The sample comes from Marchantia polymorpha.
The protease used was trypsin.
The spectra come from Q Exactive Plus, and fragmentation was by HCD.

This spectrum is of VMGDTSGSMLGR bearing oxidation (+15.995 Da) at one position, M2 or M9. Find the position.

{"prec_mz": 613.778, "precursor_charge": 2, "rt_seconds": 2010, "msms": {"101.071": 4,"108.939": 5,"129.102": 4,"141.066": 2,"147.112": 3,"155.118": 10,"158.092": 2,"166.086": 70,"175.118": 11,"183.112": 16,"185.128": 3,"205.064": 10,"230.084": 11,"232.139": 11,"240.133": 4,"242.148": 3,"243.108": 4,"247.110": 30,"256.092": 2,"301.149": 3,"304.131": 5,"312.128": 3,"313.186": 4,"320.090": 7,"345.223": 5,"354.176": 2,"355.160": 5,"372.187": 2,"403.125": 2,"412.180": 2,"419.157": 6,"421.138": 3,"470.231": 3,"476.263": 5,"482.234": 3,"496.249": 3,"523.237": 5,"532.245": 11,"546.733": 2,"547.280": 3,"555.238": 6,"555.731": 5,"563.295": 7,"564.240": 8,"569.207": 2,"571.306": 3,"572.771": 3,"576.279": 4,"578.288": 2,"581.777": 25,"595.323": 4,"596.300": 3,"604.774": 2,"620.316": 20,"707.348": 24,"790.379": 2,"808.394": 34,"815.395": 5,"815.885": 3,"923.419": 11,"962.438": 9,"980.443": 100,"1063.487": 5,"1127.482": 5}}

M2 accounts for b_2 at 247.110, y_8 at 808.394 and y_10 at 980.443, which M9 cannot do. The answer is M2, corresponding to VM[Oxidation]GDTSGSMLGR.

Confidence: 99%
Peak assignments: 175.118 [y_1] | 232.139 [y_2] | 345.223 [y_3] | 476.263 [y_4] | 563.295 [y_5] | 620.316 [y_6] | 707.348 [y_7] | 354.176 [y_7++] | 808.394 [y_8] | 923.419 [y_9] | 980.443 [y_10] | 1127.482 [y_11] | 564.240 [y_11++] | 247.110 [b_2] | 304.131 [b_3] | 419.157 [b_4] | 158.092 [y_1-NH3] | 790.379 [y_8-H2O] | 962.438 [y_10-H2O] | 532.245 [y_11-CH4SO++] | 555.238 [y_11-H2O++] | 555.731 [y_11-NH3++] | 183.112 [b_2-CH4SO] | 240.133 [b_3-CH4SO] | 355.160 [b_4-CH4SO] | 581.777 [precursor-CH4SO++] | 604.774 [precursor-H2O++] | 205.064 [internal-M[Oxidation]G] | 320.090 [internal-M[Oxidation]GD] | 421.138 [internal-M[Oxidation]GDT]